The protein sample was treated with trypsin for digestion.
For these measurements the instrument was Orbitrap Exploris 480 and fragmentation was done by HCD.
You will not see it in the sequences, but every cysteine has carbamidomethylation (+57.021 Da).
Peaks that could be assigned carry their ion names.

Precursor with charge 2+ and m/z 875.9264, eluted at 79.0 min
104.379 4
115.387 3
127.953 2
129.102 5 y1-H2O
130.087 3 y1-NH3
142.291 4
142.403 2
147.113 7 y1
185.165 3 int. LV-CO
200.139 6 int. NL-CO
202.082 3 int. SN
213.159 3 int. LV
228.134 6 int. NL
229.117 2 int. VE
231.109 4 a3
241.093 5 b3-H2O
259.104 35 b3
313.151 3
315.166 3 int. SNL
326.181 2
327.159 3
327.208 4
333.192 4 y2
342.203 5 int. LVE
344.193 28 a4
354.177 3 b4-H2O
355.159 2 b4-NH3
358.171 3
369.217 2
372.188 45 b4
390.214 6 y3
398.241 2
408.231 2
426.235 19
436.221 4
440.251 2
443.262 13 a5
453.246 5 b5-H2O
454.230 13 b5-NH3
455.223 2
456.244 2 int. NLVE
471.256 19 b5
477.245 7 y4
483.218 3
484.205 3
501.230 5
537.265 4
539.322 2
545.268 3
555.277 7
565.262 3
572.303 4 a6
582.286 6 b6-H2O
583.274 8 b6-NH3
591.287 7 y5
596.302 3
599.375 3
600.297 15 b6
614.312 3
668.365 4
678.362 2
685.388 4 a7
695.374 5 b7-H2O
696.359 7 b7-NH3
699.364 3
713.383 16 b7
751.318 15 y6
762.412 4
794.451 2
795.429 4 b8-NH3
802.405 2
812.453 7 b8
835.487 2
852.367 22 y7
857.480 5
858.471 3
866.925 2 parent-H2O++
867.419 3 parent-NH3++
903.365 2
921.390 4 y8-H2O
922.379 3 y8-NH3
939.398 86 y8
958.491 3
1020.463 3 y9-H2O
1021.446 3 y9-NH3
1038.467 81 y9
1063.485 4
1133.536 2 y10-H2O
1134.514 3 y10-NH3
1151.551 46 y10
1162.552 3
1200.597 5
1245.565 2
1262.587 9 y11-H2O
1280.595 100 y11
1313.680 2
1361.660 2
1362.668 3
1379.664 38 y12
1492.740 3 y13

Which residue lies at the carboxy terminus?
Lysine, symbol K.

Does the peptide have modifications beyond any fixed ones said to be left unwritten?
No, none to report.

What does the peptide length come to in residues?
Its length is 16 residues.

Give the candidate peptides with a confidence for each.
GSNLVEIVSTCNSGWK
Confidence in the match: 99%

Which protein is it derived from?
2-oxoglutarate oxidoreductase subunit KorB (korB_1, A0A6N2SRQ0, Bacteroides intestinalis), residues 212 to 227; it is shared, with other genes numbering 5.

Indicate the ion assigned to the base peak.
m/z 1280.595 is labelled y11, which refers to the last 11 residues (EIVSTCNSGWK), charge 1+.

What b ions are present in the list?
b3, b4, b5, b6, b7 and b8.